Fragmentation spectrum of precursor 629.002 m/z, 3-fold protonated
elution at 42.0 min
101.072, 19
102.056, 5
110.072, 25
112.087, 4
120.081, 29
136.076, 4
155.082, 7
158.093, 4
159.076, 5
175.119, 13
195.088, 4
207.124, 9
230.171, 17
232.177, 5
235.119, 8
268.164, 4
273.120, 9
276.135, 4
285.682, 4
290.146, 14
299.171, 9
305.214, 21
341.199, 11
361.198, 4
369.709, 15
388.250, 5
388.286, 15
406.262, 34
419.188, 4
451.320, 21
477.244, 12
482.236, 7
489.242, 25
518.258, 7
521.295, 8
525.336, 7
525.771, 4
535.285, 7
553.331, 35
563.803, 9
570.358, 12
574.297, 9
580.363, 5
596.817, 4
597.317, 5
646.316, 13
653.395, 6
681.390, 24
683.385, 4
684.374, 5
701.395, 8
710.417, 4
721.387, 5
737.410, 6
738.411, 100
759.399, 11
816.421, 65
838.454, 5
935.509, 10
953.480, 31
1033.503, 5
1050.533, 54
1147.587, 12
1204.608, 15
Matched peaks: y2 (290.146), y3 (419.188), y4 (518.258), y5 (646.316), y6 (759.399), y7 (816.421), y8 (953.480), y8(2+) (477.244), y9 (1050.533), y9(2+) (525.771), y10 (1147.587), y10(2+) (574.297), y11 (1204.608), b1 (406.262), b2 (553.331), b3 (681.390), b4 (738.411), b8(2+) (563.803), b10(2+) (684.374), y2-17 (273.120), y9-17 (1033.503), b4-17 (721.387), a2 (525.336), a3 (653.395), a4 (710.417), GP internal (155.082), HG internal (195.088), PH-28 internal (207.124), PH internal (235.119), FQ internal (276.135), GIQ internal (299.171), immonium Q (101.072), immonium E (102.056), immonium H (110.072), immonium R-17 (112.087), immonium F (120.081), intact tag (305.214)
Peptide matches:
1. (tmtpro)-TFQGPPHGIQVERD (0.99)
Mods: a TMTpro tag on the N-terminus; Elemental formula: C77[13C]7H130N22[15N]2O25; Calculated mass: 1883.9815 Da; Bond coverage: 12 of 13; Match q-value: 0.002; Measured neutral mass: 1883.984 Da; Cleavage: one end was not made by the enzyme

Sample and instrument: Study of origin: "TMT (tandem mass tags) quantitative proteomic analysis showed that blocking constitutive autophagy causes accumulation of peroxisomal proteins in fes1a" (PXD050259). The sample was taken from Arabidopsis thaliana. Conditions of this sample: material: seedlings; medium: MS solid medium. Proteolysis was carried out with trypsin. Instrument: Q Exactive HF (fragmentation by HCD).